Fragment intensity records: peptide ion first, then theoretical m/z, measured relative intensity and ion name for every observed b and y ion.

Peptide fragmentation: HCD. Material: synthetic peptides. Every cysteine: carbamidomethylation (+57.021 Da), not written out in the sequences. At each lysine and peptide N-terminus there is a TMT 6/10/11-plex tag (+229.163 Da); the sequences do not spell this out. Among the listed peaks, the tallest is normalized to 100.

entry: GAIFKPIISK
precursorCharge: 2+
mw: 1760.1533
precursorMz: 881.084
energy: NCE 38
MZ: [287.19, 358.23, 376.28, 463.31, 471.31, 488.32, 572.40, 576.39, 593.39, 618.38, 645.93, 649.93, 689.48, 693.45, 702.47, 737.99, 786.53, 975.64, 1072.69, 1143.79, 1185.78, 1290.85, 1298.86, 1385.89, 1403.94]
y: [10, 34, 26, 37, 40, 10, 9, 23, 18, 25, 12, 7, 6, 2, 11, 4, 100, 60, 3, 14, 12, 10, 6, 3, 6]
ann: ["b1", "b2", "y1", "y2", "b3", "b5++", "y6++", "y3", "b7++", "b4", "y7++", "b8++", "y4", "b9++", "y8++", "y9++", "y5", "b5", "b6", "y6", "b7", "y7", "b8", "b9", "y8"]

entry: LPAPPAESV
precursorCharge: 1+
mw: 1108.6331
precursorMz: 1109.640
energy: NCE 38
MZ: [118.09, 205.12, 334.16, 343.25, 440.31, 502.25, 511.34, 599.30, 608.40, 767.39, 776.49, 905.53]
y: [1, 4, 2, 69, 24, 22, 38, 100, 2, 2, 1, 1]
ann: ["y1", "y2", "y3", "b1", "b2", "y5", "b3", "y6", "b4", "y8", "b6", "b7"]

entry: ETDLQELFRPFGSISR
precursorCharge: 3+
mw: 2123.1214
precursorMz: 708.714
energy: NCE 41
MZ: [175.12, 262.15, 359.21, 460.26, 519.29, 575.29, 590.34, 654.86, 666.36, 681.37, 688.37, 763.41, 775.43, 816.43, 832.94, 875.45, 883.47, 945.47, 975.51, 1058.56]
y: [65, 8, 26, 20, 9, 100, 23, 6, 10, 7, 38, 100, 81, 34, 7, 37, 10, 48, 9, 11]
ann: ["y1", "y2", "b1", "b2", "y5", "b3", "y10++", "y11++", "y6", "b9++", "b4", "y7", "y13++", "b5", "y14++", "b13++", "y15++", "b6", "b15++", "b7"]

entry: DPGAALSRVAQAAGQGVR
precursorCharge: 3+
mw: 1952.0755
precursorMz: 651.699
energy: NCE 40
MZ: [175.12, 331.21, 345.20, 442.25, 499.27, 516.29, 570.31, 584.34, 587.33, 600.33, 641.35, 648.37, 656.88, 658.36, 683.89, 692.39, 719.40, 727.91, 747.91, 754.43, 756.42, 786.42, 804.95, 811.94, 840.45, 841.46, 857.46, 889.99, 956.53, 1295.73, 1366.76, 1437.80, 1494.82]
y: [27, 3, 44, 2, 10, 5, 14, 3, 7, 2, 25, 7, 1, 11, 8, 3, 7, 2, 8, 7, 6, 8, 100, 6, 12, 5, 19, 3, 14, 3, 2, 1, 2]
ann: ["y1", "y3", "b1", "b2", "b3", "y5", "b4", "b10++", "y6", "y12++", "b5", "b11++", "y13++", "y7", "b12++", "y14++", "b13++", "y15++", "b14++", "b6", "y16++", "y8", "y17++", "b15++", "b16++", "b7", "y9", "b17++", "y10", "b11", "b12", "b13", "b14"]

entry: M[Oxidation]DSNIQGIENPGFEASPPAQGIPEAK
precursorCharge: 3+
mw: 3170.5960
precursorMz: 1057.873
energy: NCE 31
MZ: [337.21, 376.28, 447.31, 570.33, 618.86, 662.38, 673.41, 693.31, 786.49, 806.39, 843.51, 912.99, 934.45, 971.57, 991.47, 1042.61, 1104.56, 1139.66, 1233.60, 1236.71, 1323.75, 1347.64, 1394.78, 1523.83, 1848.86, 1935.90]
y: [3, 4, 6, 2, 100, 4, 63, 1, 3, 8, 15, 7, 11, 3, 6, 3, 11, 11, 14, 47, 8, 29, 3, 1, 1, 4]
ann: ["y4++", "y1", "y2", "y9++", "y10++", "y11++", "y4", "b4", "y5", "b5", "y6", "y16++", "b6", "y7", "b7", "y8", "b8", "y9", "b9", "y10", "y11", "b10", "y12", "y13", "b15", "b16"]

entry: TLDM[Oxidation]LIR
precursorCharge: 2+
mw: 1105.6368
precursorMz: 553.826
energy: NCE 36
MZ: [175.12, 288.20, 331.22, 401.29, 444.30, 548.32, 559.33, 663.35, 706.36, 776.43, 819.45, 932.53]
y: [79, 5, 15, 7, 9, 16, 100, 1, 23, 3, 19, 5]
ann: ["y1", "y2", "b1", "y3", "b2", "y4", "b3", "y5", "b4", "y6", "b5", "b6"]

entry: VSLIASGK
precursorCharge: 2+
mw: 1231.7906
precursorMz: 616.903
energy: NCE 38
MZ: [329.24, 376.28, 416.27, 433.30, 520.33, 529.35, 591.37, 642.44, 704.45, 713.48, 800.51, 817.53, 857.53, 904.57]
y: [90, 38, 75, 35, 67, 93, 100, 68, 54, 34, 12, 21, 3, 71]
ann: ["b1", "y1", "b2", "y2", "y3", "b3", "y4", "b4", "y5", "b5", "b6", "y6", "b7", "y7"]

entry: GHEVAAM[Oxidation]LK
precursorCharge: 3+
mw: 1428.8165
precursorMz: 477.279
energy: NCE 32
MZ: [212.63, 245.18, 277.15, 318.70, 326.68, 354.22, 362.20, 376.28, 389.74, 397.72, 424.25, 471.24, 489.36, 553.29, 636.40, 652.36, 707.43, 723.40, 778.47, 794.44, 941.47]
y: [10, 1, 85, 13, 88, 5, 100, 83, 1, 50, 38, 18, 88, 65, 27, 28, 19, 22, 14, 12, 2]
ann: ["b2++", "y2++", "b3++", "y3++", "b4++", "y4++", "b5++", "y1", "y5++", "b6++", "b2", "b7++", "y2", "b3", "y3", "b4", "y4", "b5", "y5", "b6", "b7"]

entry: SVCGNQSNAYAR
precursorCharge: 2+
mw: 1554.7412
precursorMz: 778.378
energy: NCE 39
MZ: [175.12, 246.16, 317.20, 409.22, 416.27, 480.26, 576.30, 594.30, 633.32, 681.33, 747.37, 875.42, 923.43, 962.46, 980.45, 1076.50, 1140.49, 1147.54, 1239.55, 1310.60, 1381.64]
y: [100, 18, 78, 13, 66, 42, 36, 11, 17, 14, 50, 36, 10, 19, 36, 29, 52, 24, 28, 16, 14]
ann: ["y1", "y2", "b1", "y3", "b2", "y4", "b3", "y5", "b4", "y6", "b5", "b6", "y8", "b7", "y9", "b8", "y10", "b9", "y11", "b10", "b11"]